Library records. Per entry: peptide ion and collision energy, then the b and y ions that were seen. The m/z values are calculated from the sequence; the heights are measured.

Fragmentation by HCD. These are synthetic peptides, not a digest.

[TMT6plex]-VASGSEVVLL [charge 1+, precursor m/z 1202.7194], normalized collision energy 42
```
245.1860; 2 y2
329.2386; 93 b1
400.2757; 55 b2
487.3078; 31 b3
544.3292; 29 b4
631.3613; 55 b5
760.4039; 100 b6
859.4723; 22 b7
958.5406; 4 b8
```

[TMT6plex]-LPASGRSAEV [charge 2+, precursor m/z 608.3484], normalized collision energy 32
```
118.0863; 2 y1
247.1288; 2 y2
343.2543; 100 b1
406.2530; 11 b6²⁺
437.2249; 3 y9²⁺
440.3070; 1 b2
449.7690; 5 b7²⁺
485.2876; 3 b8²⁺
511.3441; 4 b3
549.8089; 28 b9²⁺
598.3762; 3 b4
618.3206; 1 y6
655.3976; 1 b5
705.3526; 2 y7
776.3897; 3 y8
873.4424; 84 y9
```

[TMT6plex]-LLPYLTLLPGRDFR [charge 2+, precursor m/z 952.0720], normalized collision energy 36
```
175.1190; 11 y1
322.1874; 89 y2
343.2543; 100 b1
437.2143; 9 y3
456.3383; 93 b2
553.3911; 3 b3
593.3154; 1 y4
716.4544; 11 b4
724.4064; 12 y12²⁺
733.9684; 2 b11²⁺
747.3896; 12 y6
780.9485; 9 y13²⁺
791.4819; 12 b12²⁺
829.5385; 11 b5
860.4737; 5 y7
865.0161; 5 b13²⁺
930.5862; 14 b6
973.5578; 4 y8
1043.6703; 11 b7
1074.6055; 7 y9
1156.7543; 15 b8
1187.6896; 4 y10
1350.7528; 3 y11
1447.8057; 39 y12
1466.9297; 3 b11
1560.8896; 7 y13
1581.9565; 32 b12
```

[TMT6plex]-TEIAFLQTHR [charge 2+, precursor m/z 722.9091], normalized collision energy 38
```
175.1190; 100 y1
312.1779; 18 y2
331.2179; 29 b1
413.2256; 9 y3
460.2605; 67 b2
541.2841; 8 y4
573.3445; 37 b3
644.3817; 65 b4
654.3682; 11 y5
791.4501; 61 b5
801.4366; 20 y6
872.4737; 32 y7
904.5341; 35 b6
985.5578; 36 y8
1032.5928; 29 b7
1114.6003; 31 y9
1133.6404; 16 b8
1270.6993; 16 b9
```

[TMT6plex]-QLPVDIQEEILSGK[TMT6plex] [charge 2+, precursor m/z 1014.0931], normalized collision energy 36
```
358.2288; 100 b1
376.2757; 25 y1
433.2972; 25 y2
471.3128; 83 b2
520.3292; 38 y3
568.3656; 6 b3
633.4133; 27 y4
667.4340; 10 b4
746.4974; 15 y5
782.4610; 47 b5
875.5400; 15 y6
895.5450; 12 b6
1004.5825; 15 y7
1023.6036; 7 b7
1132.6411; 15 y8
1152.6462; 7 b8
1245.7252; 25 y9
1281.6888; 15 b9
1360.7521; 10 y10
1394.7728; 10 b10
1459.8206; 3 y11
1507.8569; 6 b11
1556.8733; 47 y12
1669.9574; 10 y13
```

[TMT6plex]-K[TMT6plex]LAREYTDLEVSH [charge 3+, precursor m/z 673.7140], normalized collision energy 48
```
156.0768; 100 y1
243.1088; 20 y2
294.2177; 3 b1²⁺
342.1772; 1 y3
350.7597; 3 b2²⁺
386.2783; 3 b3²⁺
464.3288; 1 b4²⁺
587.4281; 6 b1
610.3818; 1 b6²⁺
660.9056; 4 b7²⁺
700.5121; 1 b2
718.4191; 21 b8²⁺
771.5493; 1 b3
774.9611; 1 b9²⁺
```

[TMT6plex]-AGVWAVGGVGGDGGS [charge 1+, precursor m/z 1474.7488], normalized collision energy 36
```
301.2073; 19 b1
358.2288; 49 b2
449.1627; 6 y6
457.2972; 90 b3
643.3765; 92 b4
662.2740; 3 y9
714.4136; 100 b5
813.4821; 28 b6
870.5035; 15 b7
927.5250; 25 b8
1026.5934; 5 b9
1255.6632; 2 b12
```

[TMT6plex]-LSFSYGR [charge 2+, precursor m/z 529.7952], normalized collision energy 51
```
175.1190; 89 y1
232.1404; 18 y2
343.2543; 64 b1
395.2037; 11 y3
430.2863; 100 b2
482.2358; 10 y4
577.3547; 36 b3
629.3042; 5 y5
664.3867; 12 b4
716.3362; 8 y6
```

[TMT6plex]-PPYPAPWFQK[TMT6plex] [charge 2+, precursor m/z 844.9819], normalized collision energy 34
```
327.2230; 17 b1
376.2757; 69 y1
424.2757; 6 b2
467.7710; 4 y5²⁺
504.3343; 42 y2
551.8160; 4 y7²⁺
587.3391; 100 b3
633.3477; 2 y8²⁺
651.4027; 35 y3
684.3918; 6 b4
755.4290; 54 b5
837.4821; 14 y4
852.4817; 2 b6
934.5348; 92 y5
1005.5719; 9 y6
1038.5610; 7 b7
1102.6246; 78 y7
1185.6294; 5 b8
1265.6880; 8 y8
1313.6880; 6 b9
1362.7407; 23 y9
```